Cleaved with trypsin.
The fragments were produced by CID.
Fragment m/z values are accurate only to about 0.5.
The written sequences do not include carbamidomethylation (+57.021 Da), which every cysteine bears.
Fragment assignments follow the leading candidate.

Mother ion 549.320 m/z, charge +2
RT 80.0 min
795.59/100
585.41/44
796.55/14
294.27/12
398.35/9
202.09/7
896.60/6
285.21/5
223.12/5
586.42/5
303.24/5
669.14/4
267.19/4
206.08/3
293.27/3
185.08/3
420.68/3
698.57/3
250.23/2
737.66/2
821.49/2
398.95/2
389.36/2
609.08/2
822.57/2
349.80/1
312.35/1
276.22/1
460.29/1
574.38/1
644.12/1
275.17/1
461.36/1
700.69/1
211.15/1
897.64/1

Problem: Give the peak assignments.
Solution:
| m/z | ion |
|---|---|
| 795.59 | y7 |
| 585.41 | y5 |
| 796.55 | y7 13C |
| 398.35 | y7++ |
| 202.09 | b2 |
| 896.60 | y8 |
| 285.21 | b3-H2O |
| 586.42 | y5 13C |
| 303.24 | b3 |
| 293.27 | y5++ |
| 185.08 | b2-NH3 |
| 698.57 | y6 |
| 389.36 | y3 |
| 276.22 | y2 |
| 897.64 | y8 13C |

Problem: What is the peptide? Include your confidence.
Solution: NSTPIPVITR
Estimated probability: 0.99

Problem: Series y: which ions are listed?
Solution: y2, y3, y5, y6, y7 and y8.

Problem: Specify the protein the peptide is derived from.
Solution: Uncharacterized protein (B9G79_01970, A0A1Z3N4L7, Bdellovibrio bacteriovorus), residues 25 to 34.